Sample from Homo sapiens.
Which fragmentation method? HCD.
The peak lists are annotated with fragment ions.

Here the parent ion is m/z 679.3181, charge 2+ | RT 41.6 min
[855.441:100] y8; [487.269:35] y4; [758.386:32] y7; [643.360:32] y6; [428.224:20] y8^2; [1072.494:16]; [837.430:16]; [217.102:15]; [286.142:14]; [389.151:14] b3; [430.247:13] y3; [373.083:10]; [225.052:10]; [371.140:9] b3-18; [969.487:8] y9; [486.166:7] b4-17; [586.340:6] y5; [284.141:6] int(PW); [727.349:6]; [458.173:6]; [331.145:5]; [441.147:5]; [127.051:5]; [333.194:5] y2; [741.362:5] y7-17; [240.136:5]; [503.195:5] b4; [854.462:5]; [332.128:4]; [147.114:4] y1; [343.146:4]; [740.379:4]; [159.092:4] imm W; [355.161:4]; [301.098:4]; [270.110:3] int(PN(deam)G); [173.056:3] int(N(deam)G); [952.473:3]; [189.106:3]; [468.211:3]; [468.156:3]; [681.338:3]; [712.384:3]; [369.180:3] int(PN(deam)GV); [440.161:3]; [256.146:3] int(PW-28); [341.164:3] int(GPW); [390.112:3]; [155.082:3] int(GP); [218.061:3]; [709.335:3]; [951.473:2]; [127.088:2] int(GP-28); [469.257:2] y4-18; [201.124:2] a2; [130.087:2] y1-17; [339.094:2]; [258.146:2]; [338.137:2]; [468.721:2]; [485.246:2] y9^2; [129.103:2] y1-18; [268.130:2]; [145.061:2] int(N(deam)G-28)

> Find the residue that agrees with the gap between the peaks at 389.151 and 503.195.
Gap of 114.044 observed, consistent with residue mass 114.043 for asparagine (N).

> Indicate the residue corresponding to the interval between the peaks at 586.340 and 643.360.
The interval measures 57.020 and matches glycine (G), residue mass 57.021.

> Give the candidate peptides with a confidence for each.
DLC(cam)NPN(deam)GVGPWK
Reliability: 0.99
Runners-up: nothing close

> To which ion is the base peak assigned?
The ion at m/z 855.441 is y8, corresponding to the last 8 residues (PNGVGPWK), charge 1+.

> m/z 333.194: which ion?
The identity of the m/z 333.194 peak is y2: the last 2 residues (WK), charge 1+.